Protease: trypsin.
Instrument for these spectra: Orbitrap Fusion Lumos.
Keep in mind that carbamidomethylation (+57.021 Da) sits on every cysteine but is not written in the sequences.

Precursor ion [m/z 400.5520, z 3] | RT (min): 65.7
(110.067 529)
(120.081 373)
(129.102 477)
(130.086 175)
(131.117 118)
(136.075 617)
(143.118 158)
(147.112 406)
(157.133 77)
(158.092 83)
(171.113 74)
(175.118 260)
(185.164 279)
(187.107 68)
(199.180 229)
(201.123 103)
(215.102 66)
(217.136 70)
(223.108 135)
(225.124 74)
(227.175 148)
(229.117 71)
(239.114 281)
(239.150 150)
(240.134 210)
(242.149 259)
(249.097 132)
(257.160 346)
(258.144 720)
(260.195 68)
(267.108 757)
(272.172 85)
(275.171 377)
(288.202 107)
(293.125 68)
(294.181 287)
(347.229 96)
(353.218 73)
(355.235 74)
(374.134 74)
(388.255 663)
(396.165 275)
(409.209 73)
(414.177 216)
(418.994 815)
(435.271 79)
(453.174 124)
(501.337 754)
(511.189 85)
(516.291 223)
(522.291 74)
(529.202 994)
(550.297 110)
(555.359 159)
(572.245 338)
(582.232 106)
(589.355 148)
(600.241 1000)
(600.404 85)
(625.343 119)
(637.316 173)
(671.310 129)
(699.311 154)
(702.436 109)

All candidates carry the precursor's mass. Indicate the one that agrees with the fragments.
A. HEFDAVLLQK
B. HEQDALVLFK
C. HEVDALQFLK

Option A, HEFDAVLLQK. Matches (b and y ions) = 10 for A, 3 for B and 3 for C.

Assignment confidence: 0.99
Labelled peaks:
120.08	immonium F
129.10	y1-H2O+
130.09	y1-NH3+
143.12	AV-CO internal
147.11	y1+
171.11	AV internal
199.18	LL-CO internal
227.18	LL internal
239.11	a2+
242.15	LQ internal
249.10	b2-H2O+
257.16	y2-H2O+
258.14	y2-NH3+
267.11	b2+
275.17	y2+
355.24	LLQ internal
388.26	y3+
396.17	b3-H2O+
414.18	b3+
501.34	y4+
511.19	b4-H2O+
529.20	b4+
572.25	a5+
582.23	b5-H2O+
600.24	b5+
600.40	y5+
671.31	a6+
699.31	b6+